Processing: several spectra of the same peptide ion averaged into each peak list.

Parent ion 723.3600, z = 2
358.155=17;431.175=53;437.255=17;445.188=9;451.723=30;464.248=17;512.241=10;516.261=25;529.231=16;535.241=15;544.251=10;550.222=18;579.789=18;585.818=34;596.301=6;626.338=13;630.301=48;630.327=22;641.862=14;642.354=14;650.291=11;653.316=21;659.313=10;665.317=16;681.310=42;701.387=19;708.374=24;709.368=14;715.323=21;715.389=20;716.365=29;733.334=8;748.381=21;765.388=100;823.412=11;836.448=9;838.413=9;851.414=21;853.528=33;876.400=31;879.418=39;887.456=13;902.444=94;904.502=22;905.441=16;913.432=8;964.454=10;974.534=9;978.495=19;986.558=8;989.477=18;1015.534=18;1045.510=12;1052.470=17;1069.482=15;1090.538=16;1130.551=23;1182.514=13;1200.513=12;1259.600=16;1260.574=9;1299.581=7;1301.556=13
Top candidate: SVEDIHGLMSMVK (99%)
PTMs: none | Chemical formula: C61H104N16O20S2 | Monoisotopic mass: 1444.7054 Da | Bond coverage: 11 of 12 | Order not shown by the fragments: S1-V2
Fragment matches: 358.155 internal EDI, 431.175 b4, 451.723 y8 2+, 464.248 y4, 516.261 a5, 535.241 b10 2+, 544.251 b5, 630.301 y11 2+, 650.291 b12 2+, 653.316 a6, 681.310 b6, 708.374 y6, 709.368 y6 13C, 748.381 y7-NH3, 765.388 y7, 823.412 a8, 851.414 b8, 902.444 y8, 964.454 b9-H2O, 1015.534 y9, 1069.482 b10, 1130.551 y10, 1182.514 b11-H2O, 1200.513 b11, 1259.600 y11, 1299.581 b12

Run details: Origin (species): Zea mays. Fragment ions were generated by CID.